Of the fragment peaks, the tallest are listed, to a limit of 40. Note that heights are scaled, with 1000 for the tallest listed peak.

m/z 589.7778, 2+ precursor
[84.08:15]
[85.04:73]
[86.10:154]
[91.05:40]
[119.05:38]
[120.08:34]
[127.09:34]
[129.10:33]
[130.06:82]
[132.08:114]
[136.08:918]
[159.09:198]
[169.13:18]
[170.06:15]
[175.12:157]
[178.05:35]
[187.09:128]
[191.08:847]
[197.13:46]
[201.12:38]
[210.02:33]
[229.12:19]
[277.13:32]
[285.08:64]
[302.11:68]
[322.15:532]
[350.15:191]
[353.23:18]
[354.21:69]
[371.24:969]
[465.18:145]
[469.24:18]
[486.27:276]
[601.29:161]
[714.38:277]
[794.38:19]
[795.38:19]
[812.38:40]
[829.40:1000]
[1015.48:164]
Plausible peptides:
1) YWDLDDPVR - confident
Mods: none | Calculated mass: 1177.5404 Da | Share of listed intensity explained: 77% | Cleavages seen: 7 of 8 | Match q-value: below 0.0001 | Source protein: Pyridoxamine 5'-phosphate oxidase (RAM_14620, A0A9R0NVI1) | Organism: Amycolatopsis mediterranei
Explained peaks:
86.10: imm. L/I
136.08: imm. Y
159.09: imm. W
169.13: internal PV-CO
175.12: y1+
197.13: internal PV
201.12: internal DL-CO
229.12: internal DL
302.11: internal WD
322.15: a2+
350.15: b2+
353.23: y3-H2O+
354.21: y3-NH3+
371.24: y3+
465.18: b3+
469.24: y4-NH3+
486.27: y4+
601.29: y5+
714.38: y6+
812.38: y7-NH3+
829.40: y7+
1015.48: y8+

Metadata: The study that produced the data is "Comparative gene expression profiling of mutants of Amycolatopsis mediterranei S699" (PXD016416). Sample source (organism): Amycolatopsis mediterranei S699. The sample: material: cells. Digest: trypsin. Instrument for these spectra: Q Exactive.